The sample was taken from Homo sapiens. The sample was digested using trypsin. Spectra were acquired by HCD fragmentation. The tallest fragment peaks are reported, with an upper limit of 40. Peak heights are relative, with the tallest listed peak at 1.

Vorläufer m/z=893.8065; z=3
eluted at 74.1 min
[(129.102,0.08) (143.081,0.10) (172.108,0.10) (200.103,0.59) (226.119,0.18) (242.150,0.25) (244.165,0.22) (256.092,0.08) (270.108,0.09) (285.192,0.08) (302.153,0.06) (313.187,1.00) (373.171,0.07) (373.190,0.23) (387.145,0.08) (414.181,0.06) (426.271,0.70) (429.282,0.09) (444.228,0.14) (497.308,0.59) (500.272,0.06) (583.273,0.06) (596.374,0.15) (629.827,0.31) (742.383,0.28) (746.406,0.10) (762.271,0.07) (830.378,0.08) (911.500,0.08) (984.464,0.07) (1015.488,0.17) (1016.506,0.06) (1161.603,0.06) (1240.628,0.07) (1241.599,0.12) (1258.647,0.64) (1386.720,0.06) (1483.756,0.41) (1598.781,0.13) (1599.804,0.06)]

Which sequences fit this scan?
  [+43.0058]-GVLIAVLDTGVDPGAPGMQVTTDGKPK (0.99)

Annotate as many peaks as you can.
b(3) 313.187 | b(4) 426.271 | y(12) 1258.647 | b(5) 497.308 | b(2) 200.103 | y(15) 1483.756 | y(12)++ 629.827 | y(15)++ 742.383 | y(2) 244.165 | internal PGA 226.119 | b(6) 596.374 | y(16) 1598.781 | y(7) 746.406 | a(2) 172.108 | y(4) 429.282 | internal DPG 270.108 | a(3) 285.192 | y(1)-H2O 129.102 | y(12)-H2O 1240.628 | internal DTGV 373.171 | internal PGMQ 414.181 | y(11) 1161.603

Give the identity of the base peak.
mz=313.187; ion=b(3); description=the first 3 residues (GVL), charge 1+